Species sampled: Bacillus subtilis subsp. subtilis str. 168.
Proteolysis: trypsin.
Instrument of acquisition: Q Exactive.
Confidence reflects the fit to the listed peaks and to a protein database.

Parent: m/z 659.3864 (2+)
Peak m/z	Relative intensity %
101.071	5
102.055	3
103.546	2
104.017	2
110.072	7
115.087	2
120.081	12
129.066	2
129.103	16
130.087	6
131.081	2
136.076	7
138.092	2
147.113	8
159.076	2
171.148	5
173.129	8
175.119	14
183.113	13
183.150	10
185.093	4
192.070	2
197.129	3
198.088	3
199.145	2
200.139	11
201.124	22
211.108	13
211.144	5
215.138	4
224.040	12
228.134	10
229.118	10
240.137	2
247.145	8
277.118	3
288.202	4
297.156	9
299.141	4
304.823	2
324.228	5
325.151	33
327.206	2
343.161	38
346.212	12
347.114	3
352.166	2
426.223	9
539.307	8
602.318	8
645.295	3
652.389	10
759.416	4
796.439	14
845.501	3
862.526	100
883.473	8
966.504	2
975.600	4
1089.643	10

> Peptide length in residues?
11 residues in total.

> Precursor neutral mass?
The expression (m/z − 1.00728) × 2 evaluates to 1316.758 Da.

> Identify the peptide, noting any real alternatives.
EVNLPIIIHNR (confident, 99%)

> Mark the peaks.
102.055 is a1 | 110.072 is imm. H | 175.119 is y1 | 183.150 is int(LP-CO) | 200.139 is int(NL-CO) | 201.124 is a2 | 211.108 is b2-H2O | 211.144 is int(LP) | 228.134 is int(NL) | 229.118 is b2 | 324.228 is int(LPI) | 325.151 is b3-H2O | 327.206 is int(VNL) | 343.161 is b3 | 426.223 is y3 | 539.307 is y4 | 652.389 is y5 | 845.501 is y7-NH3 | 862.526 is y7 | 1089.643 is y9

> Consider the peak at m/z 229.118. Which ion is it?
m/z 229.118 is due to b2, that is, the first 2 residues (EV), charge 1+.